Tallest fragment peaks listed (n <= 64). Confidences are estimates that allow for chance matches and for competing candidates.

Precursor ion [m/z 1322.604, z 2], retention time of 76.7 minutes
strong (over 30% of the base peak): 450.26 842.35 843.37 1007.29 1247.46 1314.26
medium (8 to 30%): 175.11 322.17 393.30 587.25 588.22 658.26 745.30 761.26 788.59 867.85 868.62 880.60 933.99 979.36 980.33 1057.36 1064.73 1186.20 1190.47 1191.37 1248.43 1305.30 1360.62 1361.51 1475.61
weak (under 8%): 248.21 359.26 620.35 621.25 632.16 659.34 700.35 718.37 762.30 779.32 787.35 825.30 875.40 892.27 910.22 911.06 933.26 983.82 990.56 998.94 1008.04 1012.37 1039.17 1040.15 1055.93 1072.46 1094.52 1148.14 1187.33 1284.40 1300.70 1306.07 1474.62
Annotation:
| m/z | ion |
|---|---|
| 175.11 | y1 |
| 322.17 | y2 |
| 393.30 | y3 |
| 450.26 | y4 |
| 587.25 | y5 |
| 588.22 | y5 iso1 |
| 632.16 | b6 |
| 658.26 | y6 |
| 745.30 | y7 |
| 761.26 | b7-H2O |
| 779.32 | b7 |
| 825.30 | y8-NH3 |
| 842.35 | y8 |
| 843.37 | y8 iso1 |
| 867.85 | y16²⁺ |
| 892.27 | b8-H2O |
| 910.22 | b8 |
| 979.36 | y9 |
| 980.33 | y9 iso1 |
| 1007.29 | y18²⁺ |
| 1057.36 | b9 |
| 1064.73 | y19²⁺ |
| 1186.20 | y21²⁺ |
| 1190.47 | y11 |
| 1247.46 | y12 |
| 1248.43 | y12 iso1 |
| 1284.40 | b11 |
| 1360.62 | y13 |
| 1474.62 | y14 |
Sequence: GTDNEDFMFLNLGPNHPSAHGAFR
Probability correct: 99%
Elemental formula: C116H166N34O36S | Calculated monoisotopic mass: 2643.1925 Da | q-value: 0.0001 | Measured neutral mass: 2643.193 Da | Stretches of unproven order: G1-D3, N4-E5, P14-N15

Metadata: Sample species: Salmonella phage SPN3US. Sample details: material: cells; medium: M9CA medium with glucose. Protease used: trypsin. Instrument: Orbitrap Fusion Lumos. Fragment tolerance: 0.5 m/z.